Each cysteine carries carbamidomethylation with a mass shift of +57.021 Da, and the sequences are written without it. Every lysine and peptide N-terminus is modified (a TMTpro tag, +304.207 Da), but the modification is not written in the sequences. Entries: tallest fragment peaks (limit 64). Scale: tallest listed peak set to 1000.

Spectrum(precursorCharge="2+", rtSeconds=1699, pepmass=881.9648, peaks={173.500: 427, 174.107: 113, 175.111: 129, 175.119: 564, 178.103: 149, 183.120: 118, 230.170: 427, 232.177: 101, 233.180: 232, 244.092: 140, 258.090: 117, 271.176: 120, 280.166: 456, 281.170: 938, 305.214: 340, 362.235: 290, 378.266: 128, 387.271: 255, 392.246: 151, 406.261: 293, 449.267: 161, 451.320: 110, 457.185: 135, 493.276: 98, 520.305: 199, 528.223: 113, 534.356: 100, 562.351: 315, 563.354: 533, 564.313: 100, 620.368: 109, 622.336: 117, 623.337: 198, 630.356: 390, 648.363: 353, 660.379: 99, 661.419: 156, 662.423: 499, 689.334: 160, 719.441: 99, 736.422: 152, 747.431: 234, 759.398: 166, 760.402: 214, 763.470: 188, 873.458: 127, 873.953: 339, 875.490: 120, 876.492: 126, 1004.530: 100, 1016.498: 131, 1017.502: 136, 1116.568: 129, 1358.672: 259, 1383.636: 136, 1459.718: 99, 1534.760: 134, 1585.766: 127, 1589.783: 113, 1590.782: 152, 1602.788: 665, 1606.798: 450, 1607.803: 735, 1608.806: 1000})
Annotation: 175.119 = y(1); 271.176 = y(2)-NH3; 305.214 = intact tag; 378.266 = a(1); 387.271 = y(3); 406.261 = b(1); 520.305 = b(2); 620.368 = a(3); 630.356 = y(5); 648.363 = b(3); 719.441 = a(4); 747.431 = b(4); 759.398 = y(6); 873.458 = precursor-NH3²⁺; 875.490 = b(5); 876.492 = b(5) iso1; 1004.530 = b(6); 1016.498 = y(8); 1017.502 = y(8) iso1
Candidate: TNQVQEENEVLR
Conf.: 0.99
Mods: only the fixed ones
Chemical formula: C67[13C]7H124N20[15N]2O27
Calculated monoisotopic mass: 1761.9182 Da
Intensity explained: 26%
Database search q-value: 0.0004
From protein: WD repeat-containing protein 91 (Wdr91, B2RYI0)
Taxon: Rattus norvegicus

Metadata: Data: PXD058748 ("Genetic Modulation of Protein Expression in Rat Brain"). Taxon: Rattus norvegicus. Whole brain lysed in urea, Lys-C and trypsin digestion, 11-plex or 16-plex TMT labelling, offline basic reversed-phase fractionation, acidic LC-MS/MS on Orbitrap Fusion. Peptides were produced with trypsin as the protease. Fragmentation by HCD; spectra measured on Orbitrap Fusion.